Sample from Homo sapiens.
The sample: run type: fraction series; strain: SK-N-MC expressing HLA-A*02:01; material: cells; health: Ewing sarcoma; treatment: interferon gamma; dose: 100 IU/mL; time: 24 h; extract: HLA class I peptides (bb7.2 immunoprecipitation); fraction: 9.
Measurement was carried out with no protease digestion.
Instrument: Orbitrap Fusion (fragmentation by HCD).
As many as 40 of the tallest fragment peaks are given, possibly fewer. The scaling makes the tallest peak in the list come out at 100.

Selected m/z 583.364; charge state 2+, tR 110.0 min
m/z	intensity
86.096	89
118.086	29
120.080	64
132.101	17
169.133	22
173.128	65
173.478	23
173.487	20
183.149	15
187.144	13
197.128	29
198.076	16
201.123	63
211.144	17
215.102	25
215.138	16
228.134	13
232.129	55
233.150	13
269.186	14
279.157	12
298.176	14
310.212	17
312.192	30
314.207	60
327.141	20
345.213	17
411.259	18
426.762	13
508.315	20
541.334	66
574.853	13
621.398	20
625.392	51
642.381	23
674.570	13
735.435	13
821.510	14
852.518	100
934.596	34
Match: SLLPLTPVINV
Confidence: 99%
Matched intensity: 80%
Bond coverage: 8 of 10
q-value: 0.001
Protein's organism: Homo sapiens
Interpreted peaks:
118.086,y1
232.129,y2
345.213,y3
541.334,y5
642.381,y6
852.518,y8
201.123,b2
314.207,b3
411.259,b4
625.392,b6
821.510,b8
934.596,b9
215.102,y2-NH3
173.128,a2
574.853,precursor-NH3^2
169.133,internal PV-CO
183.149,internal LP-CO
187.144,internal LT-CO
197.128,internal PV
211.144,internal LP
215.138,internal LT
228.134,internal IN
298.176,internal TPV
310.212,internal PVI
312.192,internal PLT
508.315,internal PLTPV
621.398,internal PLTPVI
86.096,Imm-L/I